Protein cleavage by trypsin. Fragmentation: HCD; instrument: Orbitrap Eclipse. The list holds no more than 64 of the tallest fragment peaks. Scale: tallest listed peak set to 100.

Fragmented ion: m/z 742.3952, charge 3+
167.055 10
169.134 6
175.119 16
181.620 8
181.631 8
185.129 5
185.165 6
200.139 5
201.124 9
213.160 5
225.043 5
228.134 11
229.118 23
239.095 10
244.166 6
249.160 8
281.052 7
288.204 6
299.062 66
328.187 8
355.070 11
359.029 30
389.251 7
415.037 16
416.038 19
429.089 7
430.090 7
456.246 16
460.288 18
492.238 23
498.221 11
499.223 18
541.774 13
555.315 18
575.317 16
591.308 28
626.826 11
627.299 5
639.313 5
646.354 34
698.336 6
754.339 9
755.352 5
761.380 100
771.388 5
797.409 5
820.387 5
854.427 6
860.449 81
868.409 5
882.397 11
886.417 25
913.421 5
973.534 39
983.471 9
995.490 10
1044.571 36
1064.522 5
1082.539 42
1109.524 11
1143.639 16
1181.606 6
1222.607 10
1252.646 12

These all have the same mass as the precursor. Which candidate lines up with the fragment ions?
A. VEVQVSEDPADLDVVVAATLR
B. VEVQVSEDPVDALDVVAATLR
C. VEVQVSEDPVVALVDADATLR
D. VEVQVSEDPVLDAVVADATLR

Final answer: C, VEVQVSEDPVVALVDADATLR.

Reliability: very strong
Peak annotations: y(1) = 175.119, int(AL) = 185.129, int(LV-CO) = 185.165, int(VQ-CO) = 200.139, a(2) = 201.124, int(LV) = 213.160, int(VQ) = 228.134, b(2) = 229.118, y(2) = 288.204, b(3) = 328.187, y(3) = 389.251, b(4) = 456.246, y(4) = 460.288, b(5) = 555.315, y(5) = 575.317, y(6) = 646.354, y(7) = 761.380, b(7) = 771.388, y(8) = 860.449, b(8)-H2O = 868.409, b(8) = 886.417, y(9) = 973.534, b(9) = 983.471, y(10) = 1044.571, b(10)-H2O = 1064.522, b(10) = 1082.539, y(11) = 1143.639, b(11) = 1181.606, b(12) = 1252.646